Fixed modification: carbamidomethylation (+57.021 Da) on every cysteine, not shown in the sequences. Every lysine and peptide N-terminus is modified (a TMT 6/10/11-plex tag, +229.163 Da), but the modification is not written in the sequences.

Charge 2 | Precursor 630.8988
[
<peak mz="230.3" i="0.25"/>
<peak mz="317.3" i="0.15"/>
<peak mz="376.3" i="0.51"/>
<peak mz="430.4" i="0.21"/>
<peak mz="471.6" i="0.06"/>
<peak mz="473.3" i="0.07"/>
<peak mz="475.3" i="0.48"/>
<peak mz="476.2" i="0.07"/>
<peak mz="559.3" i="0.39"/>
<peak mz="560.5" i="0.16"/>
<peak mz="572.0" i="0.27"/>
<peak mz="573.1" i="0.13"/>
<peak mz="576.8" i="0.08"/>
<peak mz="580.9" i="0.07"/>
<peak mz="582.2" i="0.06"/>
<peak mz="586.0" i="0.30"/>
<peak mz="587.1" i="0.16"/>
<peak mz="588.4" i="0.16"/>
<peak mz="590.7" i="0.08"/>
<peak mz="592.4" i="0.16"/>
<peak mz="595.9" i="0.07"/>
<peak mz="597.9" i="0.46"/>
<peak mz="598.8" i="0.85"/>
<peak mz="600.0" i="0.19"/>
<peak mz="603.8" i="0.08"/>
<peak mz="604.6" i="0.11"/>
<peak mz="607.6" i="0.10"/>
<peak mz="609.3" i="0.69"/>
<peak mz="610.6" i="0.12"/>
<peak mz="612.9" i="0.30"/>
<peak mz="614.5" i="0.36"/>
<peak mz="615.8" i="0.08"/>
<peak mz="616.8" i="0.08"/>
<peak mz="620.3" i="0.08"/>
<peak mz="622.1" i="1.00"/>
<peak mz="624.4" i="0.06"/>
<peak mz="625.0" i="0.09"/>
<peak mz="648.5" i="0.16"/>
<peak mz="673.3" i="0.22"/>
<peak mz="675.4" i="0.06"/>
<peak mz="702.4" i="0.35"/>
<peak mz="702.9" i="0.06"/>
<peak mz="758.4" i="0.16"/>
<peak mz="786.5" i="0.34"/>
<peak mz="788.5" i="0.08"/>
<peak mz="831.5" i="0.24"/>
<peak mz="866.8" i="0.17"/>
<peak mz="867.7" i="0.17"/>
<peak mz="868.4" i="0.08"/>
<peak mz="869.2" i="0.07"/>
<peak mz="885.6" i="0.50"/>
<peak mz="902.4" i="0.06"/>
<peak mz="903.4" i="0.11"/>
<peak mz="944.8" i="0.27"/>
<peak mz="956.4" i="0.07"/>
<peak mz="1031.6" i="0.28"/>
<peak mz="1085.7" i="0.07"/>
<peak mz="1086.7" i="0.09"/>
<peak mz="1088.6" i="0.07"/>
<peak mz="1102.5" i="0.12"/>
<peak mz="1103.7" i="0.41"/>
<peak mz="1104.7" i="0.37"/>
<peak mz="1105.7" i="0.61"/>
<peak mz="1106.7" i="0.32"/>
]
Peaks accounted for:
| m/z | ion |
|---|---|
| 317.3 | b_1 |
| 376.3 | y_1 |
| 430.4 | b_2 |
| 475.3 | y_2 |
| 476.2 | y_2 M+1 |
| 559.3 | b_3 |
| 560.5 | b_3 M+1 |
| 622.1 | precursor-H2O²⁺ |
| 673.3 | b_4 |
| 702.4 | y_4 |
| 758.4 | a_5 |
| 786.5 | b_5 |
| 831.5 | y_5 |
| 868.4 | b_6-NH3 |
| 885.6 | b_6 |
| 944.8 | y_6 |
Assignment: SLENIVK (0.99)
Mods: only the fixed ones
Monoisotopic mass: 1259.7855 Da
Share of listed intensity explained: 36%
Backbone bonds with an ion: 6 of 6
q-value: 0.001
From protein: Telomere-associated protein RIF1 (Rif1, Q6PR54)
Stretches of unproven order: none

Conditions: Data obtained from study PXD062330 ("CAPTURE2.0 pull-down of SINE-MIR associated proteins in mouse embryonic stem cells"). The sample is from Mus musculus. Experimental condition: strain: embryonic stem cells; material: cells; extract: CAPTURE2.0 biotin pull-down (biotinylated dCas9 with MIR-targeting sgRNAs). The digesting enzyme was trypsin. Fragmentation was carried out by CID, with Orbitrap Eclipse as the instrument. The fragment scans are low resolution (about ±0.5 m/z).